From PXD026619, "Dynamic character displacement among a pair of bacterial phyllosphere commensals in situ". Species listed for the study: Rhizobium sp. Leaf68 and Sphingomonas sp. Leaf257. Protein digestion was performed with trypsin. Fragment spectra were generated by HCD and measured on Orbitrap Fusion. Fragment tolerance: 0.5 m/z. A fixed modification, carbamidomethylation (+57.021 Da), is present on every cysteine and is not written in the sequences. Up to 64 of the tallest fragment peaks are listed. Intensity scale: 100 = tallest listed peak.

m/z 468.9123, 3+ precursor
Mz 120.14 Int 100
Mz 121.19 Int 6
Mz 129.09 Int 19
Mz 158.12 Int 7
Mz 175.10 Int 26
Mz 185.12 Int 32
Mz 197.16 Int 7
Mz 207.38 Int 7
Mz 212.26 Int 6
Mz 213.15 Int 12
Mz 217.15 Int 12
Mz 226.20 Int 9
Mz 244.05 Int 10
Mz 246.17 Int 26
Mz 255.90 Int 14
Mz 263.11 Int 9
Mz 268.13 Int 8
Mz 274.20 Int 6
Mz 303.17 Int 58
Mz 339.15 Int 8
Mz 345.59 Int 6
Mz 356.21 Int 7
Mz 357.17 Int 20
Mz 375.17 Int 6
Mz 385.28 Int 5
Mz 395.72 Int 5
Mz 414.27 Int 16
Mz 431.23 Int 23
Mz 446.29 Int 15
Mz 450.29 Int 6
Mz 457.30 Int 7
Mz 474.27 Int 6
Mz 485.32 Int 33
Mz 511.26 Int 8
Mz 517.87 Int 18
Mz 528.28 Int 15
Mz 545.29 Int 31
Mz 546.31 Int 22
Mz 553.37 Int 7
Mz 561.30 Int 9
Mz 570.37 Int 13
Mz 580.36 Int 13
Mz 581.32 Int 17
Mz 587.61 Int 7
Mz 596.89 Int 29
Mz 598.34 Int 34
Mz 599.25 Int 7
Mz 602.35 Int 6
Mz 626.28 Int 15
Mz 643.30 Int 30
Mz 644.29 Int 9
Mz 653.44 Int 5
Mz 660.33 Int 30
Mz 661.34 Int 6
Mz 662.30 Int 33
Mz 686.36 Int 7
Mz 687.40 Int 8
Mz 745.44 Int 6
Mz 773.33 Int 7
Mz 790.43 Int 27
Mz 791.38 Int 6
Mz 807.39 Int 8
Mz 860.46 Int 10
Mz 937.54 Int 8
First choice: KLNELFDNQGAR
Confidence in the match: confident
PTMs: none
Chemical formula: C60H97N19O20
Theoretical neutral mass: 1403.7157 Da
Bond coverage: 9 of 11
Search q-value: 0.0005
Protein: Large ribosomal subunit protein uL15 (rplO, A0A147J9D6)
Position in protein: 2-13
Observed mass: 1403.715 Da
Fragment assignments: [(120.14, "immonium F"), (303.17, "y3"), (598.34, "b5"), (485.32, "b4"), (545.29, "y5"), (660.33, "y6"), (643.30, "y6-NH3"), (175.10, "y1"), (246.17, "y2"), (431.23, "y4"), (581.32, "b5-NH3"), (414.27, "y4-NH3"), (528.28, "y5-NH3"), (570.37, "a5"), (580.36, "b5-H2O or b10++"), (860.46, "b7"), (644.29, "y6-NH3 isotope"), (807.39, "y7"), (339.15, "b3-NH3"), (457.30, "a4"), (599.25, "b5 isotope"), (356.21, "b3"), (158.12, "y1-NH3"), (745.44, "b6"), (661.34, "y6 isotope")]